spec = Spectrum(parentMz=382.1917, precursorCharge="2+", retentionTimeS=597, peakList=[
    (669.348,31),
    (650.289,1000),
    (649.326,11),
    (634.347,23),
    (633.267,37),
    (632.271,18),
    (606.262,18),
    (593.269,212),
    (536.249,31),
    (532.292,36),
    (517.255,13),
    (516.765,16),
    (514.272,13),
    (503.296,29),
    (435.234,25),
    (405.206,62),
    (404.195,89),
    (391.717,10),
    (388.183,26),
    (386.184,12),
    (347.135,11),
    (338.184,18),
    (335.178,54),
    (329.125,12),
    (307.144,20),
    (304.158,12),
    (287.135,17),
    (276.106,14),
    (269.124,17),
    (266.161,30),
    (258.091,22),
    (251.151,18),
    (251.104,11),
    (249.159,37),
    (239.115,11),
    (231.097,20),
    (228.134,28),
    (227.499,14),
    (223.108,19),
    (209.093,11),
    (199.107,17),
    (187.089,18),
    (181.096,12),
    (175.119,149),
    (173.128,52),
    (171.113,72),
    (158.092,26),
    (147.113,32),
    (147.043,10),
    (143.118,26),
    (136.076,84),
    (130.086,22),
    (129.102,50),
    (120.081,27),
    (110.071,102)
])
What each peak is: y6 at 650.289; y5 at 593.269; y1 at 175.119; b2 at 171.113; y3 at 405.206; y6-NH3 at 633.267; y4 at 536.249; b3 at 228.134; y1-NH3 at 158.092; a2 at 143.118; y3-NH3 at 388.183; internal TE at 231.097; y6-H2O at 632.271; y2-NH3 at 287.135; y2 at 304.158; internal GGMT at 347.135
Putative IDs:
1. IGGMTER (0.99)
PTMs: none
Error: -0.8 ppm
Bonds covered: 6 of 6
Protein's organism: Bos taurus

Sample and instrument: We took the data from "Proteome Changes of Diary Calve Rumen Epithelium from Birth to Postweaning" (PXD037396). Organism of origin: Bos taurus. Experimental condition: strain: Holstein; material: rumen epithelium. The protein sample was treated with trypsin for digestion. Precursors were fragmented using HCD; instrument: Q Exactive HF.